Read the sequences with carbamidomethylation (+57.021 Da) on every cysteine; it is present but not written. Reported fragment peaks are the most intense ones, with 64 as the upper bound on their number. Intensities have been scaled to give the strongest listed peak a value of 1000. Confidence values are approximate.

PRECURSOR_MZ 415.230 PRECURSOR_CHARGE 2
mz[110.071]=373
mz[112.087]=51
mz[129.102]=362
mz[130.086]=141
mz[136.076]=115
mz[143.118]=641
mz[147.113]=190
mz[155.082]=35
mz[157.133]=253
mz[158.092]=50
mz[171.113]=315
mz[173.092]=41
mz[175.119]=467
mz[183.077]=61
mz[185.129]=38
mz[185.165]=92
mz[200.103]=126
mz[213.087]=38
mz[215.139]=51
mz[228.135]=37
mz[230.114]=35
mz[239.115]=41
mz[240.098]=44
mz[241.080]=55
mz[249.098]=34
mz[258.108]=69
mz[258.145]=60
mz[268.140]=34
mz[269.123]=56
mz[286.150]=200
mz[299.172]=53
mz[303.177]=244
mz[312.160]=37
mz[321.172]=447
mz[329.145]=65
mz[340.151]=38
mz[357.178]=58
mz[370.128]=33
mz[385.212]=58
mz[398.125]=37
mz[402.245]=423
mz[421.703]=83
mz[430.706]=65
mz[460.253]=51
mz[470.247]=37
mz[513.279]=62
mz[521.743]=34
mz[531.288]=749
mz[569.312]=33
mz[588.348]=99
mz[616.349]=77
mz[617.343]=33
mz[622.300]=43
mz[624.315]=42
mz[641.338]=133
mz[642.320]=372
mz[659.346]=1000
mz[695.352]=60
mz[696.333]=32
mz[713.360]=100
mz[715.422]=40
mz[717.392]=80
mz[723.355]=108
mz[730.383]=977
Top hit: VAQEVQR
Reliability: 0.99
Modified residues: none | Chemical formula: C34H60N12O12 | Taxon: Mus musculus | Measured neutral mass: 828.445 Da
Peak identities:
mz[110.071]=373 unknown
mz[112.087]=51 imm R-NH3
mz[129.102]=362 unknown
mz[130.086]=141 unknown
mz[136.076]=115 unknown
mz[143.118]=641 a2
mz[147.113]=190 unknown
mz[155.082]=35 unknown
mz[157.133]=253 unknown
mz[158.092]=50 y1-NH3
mz[171.113]=315 b2
mz[173.092]=41 unknown
mz[175.119]=467 y1
mz[183.077]=61 unknown
mz[185.129]=38 unknown
mz[185.165]=92 unknown
mz[200.103]=126 internal-AQ
mz[213.087]=38 unknown
mz[215.139]=51 unknown
mz[228.135]=37 internal-VQ
mz[230.114]=35 internal-QE-CO
mz[239.115]=41 unknown
mz[240.098]=44 internal-QE-H2O
mz[241.080]=55 unknown
mz[249.098]=34 unknown
mz[258.108]=69 internal-QE
mz[258.145]=60 unknown
mz[268.140]=34 unknown
mz[269.123]=56 unknown
mz[286.150]=200 y2-NH3
mz[299.172]=53 b3
mz[303.177]=244 y2
mz[312.160]=37 unknown
mz[321.172]=447 y5-H2O++
mz[329.145]=65 internal-AQE
mz[340.151]=38 unknown
mz[357.178]=58 y6-NH3++
mz[370.128]=33 unknown
mz[385.212]=58 unknown
mz[398.125]=37 unknown
mz[402.245]=423 y3
mz[421.703]=83 unknown
mz[430.706]=65 unknown
mz[460.253]=51 unknown
mz[470.247]=37 unknown
mz[513.279]=62 y4-H2O
mz[521.743]=34 unknown
mz[531.288]=749 y4
mz[569.312]=33 unknown
mz[588.348]=99 unknown
mz[616.349]=77 unknown
mz[617.343]=33 unknown
mz[622.300]=43 unknown
mz[624.315]=42 unknown
mz[641.338]=133 y5-H2O
mz[642.320]=372 y5-NH3
mz[659.346]=1000 y5
mz[695.352]=60 unknown
mz[696.333]=32 unknown
mz[713.360]=100 y6-NH3
mz[715.422]=40 unknown
mz[717.392]=80 unknown
mz[723.355]=108 unknown
mz[730.383]=977 y6

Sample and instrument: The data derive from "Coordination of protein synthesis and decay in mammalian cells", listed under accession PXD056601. Derived from Mus musculus. Proteolysis was carried out with trypsin. Measured on Orbitrap Exploris 480 (HCD).